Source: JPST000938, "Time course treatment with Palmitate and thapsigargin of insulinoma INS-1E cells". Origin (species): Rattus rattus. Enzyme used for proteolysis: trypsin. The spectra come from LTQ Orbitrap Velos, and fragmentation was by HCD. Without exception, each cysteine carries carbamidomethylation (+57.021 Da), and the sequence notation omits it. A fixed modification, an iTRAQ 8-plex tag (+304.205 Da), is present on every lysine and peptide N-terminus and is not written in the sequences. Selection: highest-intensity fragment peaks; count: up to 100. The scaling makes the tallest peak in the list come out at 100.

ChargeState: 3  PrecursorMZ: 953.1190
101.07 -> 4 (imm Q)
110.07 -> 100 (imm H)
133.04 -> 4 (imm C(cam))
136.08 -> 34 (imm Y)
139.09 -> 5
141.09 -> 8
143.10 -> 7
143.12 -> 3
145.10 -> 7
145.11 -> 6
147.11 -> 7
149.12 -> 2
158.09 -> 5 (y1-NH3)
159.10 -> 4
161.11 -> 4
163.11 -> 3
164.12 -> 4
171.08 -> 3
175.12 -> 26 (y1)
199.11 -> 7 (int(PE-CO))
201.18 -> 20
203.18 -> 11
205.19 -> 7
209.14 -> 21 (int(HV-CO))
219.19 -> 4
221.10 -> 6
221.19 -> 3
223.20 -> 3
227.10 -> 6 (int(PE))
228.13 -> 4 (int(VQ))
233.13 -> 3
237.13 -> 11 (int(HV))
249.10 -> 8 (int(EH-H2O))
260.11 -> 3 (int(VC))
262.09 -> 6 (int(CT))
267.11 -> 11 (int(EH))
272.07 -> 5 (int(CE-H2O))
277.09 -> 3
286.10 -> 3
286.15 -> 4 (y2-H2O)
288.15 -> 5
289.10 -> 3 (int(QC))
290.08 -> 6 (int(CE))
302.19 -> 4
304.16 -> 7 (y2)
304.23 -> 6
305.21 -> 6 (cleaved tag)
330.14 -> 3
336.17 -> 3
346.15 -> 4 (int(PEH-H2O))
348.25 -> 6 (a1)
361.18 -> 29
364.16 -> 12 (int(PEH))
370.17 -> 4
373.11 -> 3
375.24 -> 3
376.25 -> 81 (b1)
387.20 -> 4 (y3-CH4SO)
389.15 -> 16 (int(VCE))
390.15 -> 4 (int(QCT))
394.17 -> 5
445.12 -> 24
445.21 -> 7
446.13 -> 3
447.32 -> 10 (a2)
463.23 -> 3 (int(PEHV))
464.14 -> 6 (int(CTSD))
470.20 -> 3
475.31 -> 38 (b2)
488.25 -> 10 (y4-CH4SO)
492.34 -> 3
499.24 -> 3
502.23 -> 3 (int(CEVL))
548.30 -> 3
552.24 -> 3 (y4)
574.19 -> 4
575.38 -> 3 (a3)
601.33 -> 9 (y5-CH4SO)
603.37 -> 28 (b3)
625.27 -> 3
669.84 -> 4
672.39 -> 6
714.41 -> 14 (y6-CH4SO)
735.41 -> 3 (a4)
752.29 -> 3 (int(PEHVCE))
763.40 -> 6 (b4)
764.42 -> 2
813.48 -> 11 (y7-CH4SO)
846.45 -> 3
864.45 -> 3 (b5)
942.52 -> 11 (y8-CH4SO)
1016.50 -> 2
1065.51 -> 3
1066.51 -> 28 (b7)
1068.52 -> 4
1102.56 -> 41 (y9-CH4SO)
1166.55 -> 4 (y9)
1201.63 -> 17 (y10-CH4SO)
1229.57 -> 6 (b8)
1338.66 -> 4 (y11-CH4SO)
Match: AVQCTSDYPEHVCEVLLTM(ox)ER (99%)
Modified residues: oxidation on M19
Elemental formula: C113[13C]7H193N32[15N]O41S3
Calculated mass: 2856.3399 Da
Error: -1.7 ppm
Matched intensity: 72%
Cleavages seen: 11 of 20
Source protein: Spliceosome associated factor 3, U4/U6 recycling protein (Sart3, D3ZAS8)
Protein positions: 551-571
Observed mass: 2856.335 Da